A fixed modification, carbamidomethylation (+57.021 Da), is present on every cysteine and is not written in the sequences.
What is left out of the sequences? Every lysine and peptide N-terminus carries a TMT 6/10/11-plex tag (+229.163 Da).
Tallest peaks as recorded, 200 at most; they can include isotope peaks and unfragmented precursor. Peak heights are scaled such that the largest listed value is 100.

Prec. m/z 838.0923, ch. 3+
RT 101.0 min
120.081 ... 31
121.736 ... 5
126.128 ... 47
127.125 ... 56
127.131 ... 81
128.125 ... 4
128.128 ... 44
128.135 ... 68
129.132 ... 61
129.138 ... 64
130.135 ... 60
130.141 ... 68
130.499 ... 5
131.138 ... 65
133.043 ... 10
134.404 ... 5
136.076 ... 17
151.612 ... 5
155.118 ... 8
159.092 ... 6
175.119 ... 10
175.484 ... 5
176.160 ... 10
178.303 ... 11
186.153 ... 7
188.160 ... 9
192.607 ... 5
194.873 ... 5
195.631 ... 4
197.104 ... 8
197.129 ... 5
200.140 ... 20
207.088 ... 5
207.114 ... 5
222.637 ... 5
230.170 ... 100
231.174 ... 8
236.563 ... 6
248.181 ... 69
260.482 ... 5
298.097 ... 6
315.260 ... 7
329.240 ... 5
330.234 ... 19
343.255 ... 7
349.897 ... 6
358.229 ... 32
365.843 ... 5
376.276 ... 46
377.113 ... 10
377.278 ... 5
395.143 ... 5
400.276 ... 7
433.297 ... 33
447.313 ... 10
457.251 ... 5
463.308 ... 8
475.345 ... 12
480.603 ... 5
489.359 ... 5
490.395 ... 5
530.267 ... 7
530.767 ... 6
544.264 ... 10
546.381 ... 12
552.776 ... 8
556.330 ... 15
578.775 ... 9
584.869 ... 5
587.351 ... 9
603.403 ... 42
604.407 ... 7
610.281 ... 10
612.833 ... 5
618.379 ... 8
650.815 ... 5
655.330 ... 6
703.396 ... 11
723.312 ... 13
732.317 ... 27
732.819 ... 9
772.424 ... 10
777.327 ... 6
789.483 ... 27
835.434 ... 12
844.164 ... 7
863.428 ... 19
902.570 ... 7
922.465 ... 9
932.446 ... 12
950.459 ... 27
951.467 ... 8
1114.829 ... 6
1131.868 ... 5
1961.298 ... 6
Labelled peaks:
376.276  y1
433.297  y2
546.381  y3
603.403  y4
789.483  y5
902.570  y6
358.229  b1
556.330  b3
703.396  b4
863.428  b5
950.459  b6
544.264  b7 2+
732.317  b10 2+
932.446  b6-H2O
723.312  b10-H2O 2+
330.234  a1
835.434  a5
922.465  a6
298.097  HC internal
377.113  CTD internal
120.081  F immonium
133.043  C(cam) immonium
159.092  W immonium
230.170  intact tag
126.128  reporter
127.125  reporter
127.131  reporter
128.125  reporter
128.128  reporter
128.135  reporter
129.132  reporter
129.138  reporter
130.135  reporter
130.141  reporter
131.138  reporter
231.174  intact tag isotope
377.278  y1 isotope
604.407  y4 isotope
732.819  b10 2+ isotope
951.467  b6 isotope
Shortlist:
1) QPTFCSHCTDFIWGIGK - high
PTMs: only the fixed ones | Chemical formula: C108[13C]8H172N26[15N]2O30S2 | Calculated mass: 2511.2445 Da | Share of listed intensity explained: 73% | Cleavages seen: 13 of 16 | Precursor neutral mass: 2511.255 Da | Residues the ladder does not order: P2-T3, C8-D10

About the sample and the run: Organism(s): Mus musculus. Conditions of this sample: material: spinal cord, Triton X-100 insoluble fraction; extract: 0.5% Triton X-100 insoluble fraction. enzyme=trypsin. Mass spectrometer: Orbitrap Fusion Lumos.